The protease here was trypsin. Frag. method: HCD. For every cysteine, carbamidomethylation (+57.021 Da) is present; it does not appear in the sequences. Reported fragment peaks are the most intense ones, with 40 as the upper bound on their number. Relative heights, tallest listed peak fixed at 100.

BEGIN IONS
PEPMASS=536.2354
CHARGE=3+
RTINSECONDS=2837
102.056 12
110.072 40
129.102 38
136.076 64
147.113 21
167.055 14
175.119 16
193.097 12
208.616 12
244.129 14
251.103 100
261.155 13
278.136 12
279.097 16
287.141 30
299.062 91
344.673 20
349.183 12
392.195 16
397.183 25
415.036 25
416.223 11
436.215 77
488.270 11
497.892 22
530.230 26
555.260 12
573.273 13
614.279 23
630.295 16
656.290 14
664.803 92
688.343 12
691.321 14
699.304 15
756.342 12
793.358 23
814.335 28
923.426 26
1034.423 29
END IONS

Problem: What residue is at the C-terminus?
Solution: R = arginine.

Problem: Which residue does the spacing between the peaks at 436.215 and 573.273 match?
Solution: Observed difference: 137.058. Matching residue: histidine (H). Residue mass: 137.059.

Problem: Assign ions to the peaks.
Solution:
175.119  y1
349.183  y3
436.215  y4
573.273  y5
287.141  y5^2+
630.295  y6
793.358  y7
397.183  y7^2+
614.279  y10^2+
664.803  y11^2+
497.892  y12^3+
279.097  b2
699.304  b5
814.335  b6
1034.423  b8
555.260  y5-H2O
278.136  y5-H2O^2+
656.290  y11-NH3^2+
251.103  a2
530.230  p-H2O^3+
110.072  imm H
136.076  imm Y

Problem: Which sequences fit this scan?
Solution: {"DYTYRDYGHSSSR": "99%"}